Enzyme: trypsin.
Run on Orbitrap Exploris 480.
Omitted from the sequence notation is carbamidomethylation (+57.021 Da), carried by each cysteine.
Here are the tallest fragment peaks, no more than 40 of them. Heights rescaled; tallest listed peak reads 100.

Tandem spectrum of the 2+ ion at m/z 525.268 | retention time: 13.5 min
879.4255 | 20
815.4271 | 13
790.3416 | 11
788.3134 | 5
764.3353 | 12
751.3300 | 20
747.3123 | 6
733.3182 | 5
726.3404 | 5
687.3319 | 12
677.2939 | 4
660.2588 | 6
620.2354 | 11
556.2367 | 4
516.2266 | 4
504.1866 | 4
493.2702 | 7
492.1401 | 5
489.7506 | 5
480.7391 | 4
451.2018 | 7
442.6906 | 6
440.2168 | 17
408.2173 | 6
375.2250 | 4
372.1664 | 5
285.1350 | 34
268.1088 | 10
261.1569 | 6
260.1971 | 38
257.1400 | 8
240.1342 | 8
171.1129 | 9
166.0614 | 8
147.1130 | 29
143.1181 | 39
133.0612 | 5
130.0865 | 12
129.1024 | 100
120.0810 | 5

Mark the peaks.
129.10  y1-H2O
130.09  y1-NH3
143.12  a2
147.11  y1
171.11  b2
260.20  y2
375.23  y3
408.22  y7-CH4SO 2+
440.22  y7 2+
489.75  y8 2+
492.14  internal NM[Oxidation]DD
493.27  precursor-CH4SO 2+
687.33  y6-CH4SO
726.34  b7-CH4SO
733.32  y6-H2O
751.33  y6
790.34  b7
815.43  y7-CH4SO
879.43  y7

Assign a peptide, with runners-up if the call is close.
AVKNM[Oxidation]DDIK - 99%

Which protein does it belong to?
Ba1 globin, like (hbba1, A0A8C4DPK7), residues 75 to 83; number of other genes with the same peptide: 5.